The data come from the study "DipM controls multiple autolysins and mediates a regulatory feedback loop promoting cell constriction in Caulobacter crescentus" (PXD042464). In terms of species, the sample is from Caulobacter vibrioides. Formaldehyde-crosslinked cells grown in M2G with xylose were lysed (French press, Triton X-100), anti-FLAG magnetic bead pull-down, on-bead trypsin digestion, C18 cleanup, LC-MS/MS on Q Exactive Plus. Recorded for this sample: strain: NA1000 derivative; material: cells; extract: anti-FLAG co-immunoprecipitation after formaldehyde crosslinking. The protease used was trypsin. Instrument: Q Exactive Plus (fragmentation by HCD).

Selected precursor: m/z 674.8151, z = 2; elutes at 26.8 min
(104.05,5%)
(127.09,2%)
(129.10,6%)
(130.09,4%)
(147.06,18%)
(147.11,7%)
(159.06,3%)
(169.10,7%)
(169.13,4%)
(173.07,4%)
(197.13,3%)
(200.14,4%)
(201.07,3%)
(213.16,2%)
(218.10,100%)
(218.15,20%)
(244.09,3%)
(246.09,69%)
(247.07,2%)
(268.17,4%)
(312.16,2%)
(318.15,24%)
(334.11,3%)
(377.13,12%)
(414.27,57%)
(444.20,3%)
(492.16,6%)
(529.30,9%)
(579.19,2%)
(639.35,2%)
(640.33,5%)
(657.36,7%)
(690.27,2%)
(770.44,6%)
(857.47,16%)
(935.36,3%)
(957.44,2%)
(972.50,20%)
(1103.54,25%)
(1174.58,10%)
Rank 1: (carb)-MAMDSLQDPVAK - good, 85%
PTMs: carbamylation on the N-terminus
Molecular formula: C55H93N15O20S2
Calculated monoisotopic mass: 1347.6163 Da
Precursor error: -0.5 ppm
Explained intensity: 89%
Species: Caulobacter vibrioides
Measured neutral mass: 1347.616 Da
Order not shown by the fragments: P9-V10
Ion assignments:
m/z 147.11: y1
m/z 218.15: y2
m/z 414.27: y4
m/z 529.30: y5
m/z 657.36: y6
m/z 770.44: y7
m/z 857.47: y8
m/z 972.50: y9
m/z 1103.54: y10
m/z 1174.58: y11
m/z 246.09: b2
m/z 377.13: b3
m/z 492.16: b4
m/z 579.19: b5
m/z 935.36: b8
m/z 129.10: y1-H2O
m/z 130.09: y1-NH3
m/z 200.14: y2-H2O
m/z 639.35: y6-H2O
m/z 640.33: y6-NH3
m/z 147.06: a1
m/z 218.10: a2
m/z 169.13: int PV-CO
m/z 197.13: int PV
m/z 244.09: int QD
m/z 247.07: int MD
m/z 268.17: int PVA
m/z 312.16: int DPV
m/z 334.11: int MDS
m/z 104.05: Imm-M